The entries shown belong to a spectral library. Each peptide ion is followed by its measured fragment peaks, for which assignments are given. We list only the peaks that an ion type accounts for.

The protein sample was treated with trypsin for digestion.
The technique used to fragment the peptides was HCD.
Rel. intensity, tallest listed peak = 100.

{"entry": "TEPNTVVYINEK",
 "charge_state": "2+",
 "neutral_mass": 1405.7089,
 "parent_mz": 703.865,
 "masses": [147.113, 203.104, 231.100, 258.145, 300.156, 390.204, 503.284, 511.288, 579.814, 580.314, 588.820, 666.351, 765.418, 864.485, 965.530, 1079.578, 1176.622],
 "heights": [65, 66, 28, 31, 100, 18, 27, 16, 16, 20, 38, 33, 51, 24, 34, 27, 24],
 "annotation": ["y1", "a2", "b2", "y2-H2O", "a3", "y3", "y4", "PNTVV internal", "y10-H2O^2", "y10-NH3^2", "y10^2", "y5", "y6", "y7", "y8", "y9", "y10"]}
Certainty: very strong, 99%